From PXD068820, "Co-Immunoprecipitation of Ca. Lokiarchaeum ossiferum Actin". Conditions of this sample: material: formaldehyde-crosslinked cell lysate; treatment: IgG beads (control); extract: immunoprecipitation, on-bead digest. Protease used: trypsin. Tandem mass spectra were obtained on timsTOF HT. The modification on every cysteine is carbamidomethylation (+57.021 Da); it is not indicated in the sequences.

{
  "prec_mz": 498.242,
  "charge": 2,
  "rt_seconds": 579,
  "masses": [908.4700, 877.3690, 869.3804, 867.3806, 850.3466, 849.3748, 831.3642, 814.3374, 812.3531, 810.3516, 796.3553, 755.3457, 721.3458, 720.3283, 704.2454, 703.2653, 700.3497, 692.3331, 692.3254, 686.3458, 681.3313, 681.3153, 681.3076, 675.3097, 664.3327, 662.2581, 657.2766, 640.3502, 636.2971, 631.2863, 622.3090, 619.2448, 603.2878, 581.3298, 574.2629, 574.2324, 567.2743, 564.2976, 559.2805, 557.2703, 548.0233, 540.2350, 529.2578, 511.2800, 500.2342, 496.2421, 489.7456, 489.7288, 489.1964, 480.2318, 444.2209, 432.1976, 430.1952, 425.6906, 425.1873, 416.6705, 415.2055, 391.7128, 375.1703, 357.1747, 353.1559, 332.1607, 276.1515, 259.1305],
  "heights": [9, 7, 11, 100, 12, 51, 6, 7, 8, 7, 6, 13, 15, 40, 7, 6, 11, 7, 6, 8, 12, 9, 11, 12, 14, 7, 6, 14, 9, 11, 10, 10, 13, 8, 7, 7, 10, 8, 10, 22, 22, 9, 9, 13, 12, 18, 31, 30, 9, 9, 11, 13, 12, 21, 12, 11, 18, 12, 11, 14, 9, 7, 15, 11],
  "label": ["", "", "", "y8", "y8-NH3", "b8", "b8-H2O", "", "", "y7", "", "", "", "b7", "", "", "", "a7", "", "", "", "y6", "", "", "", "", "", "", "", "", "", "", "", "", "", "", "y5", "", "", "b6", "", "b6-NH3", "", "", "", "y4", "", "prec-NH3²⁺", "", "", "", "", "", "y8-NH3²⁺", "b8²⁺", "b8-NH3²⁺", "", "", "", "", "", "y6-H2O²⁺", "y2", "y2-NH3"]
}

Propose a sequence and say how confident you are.
- KGENAGYEK: firm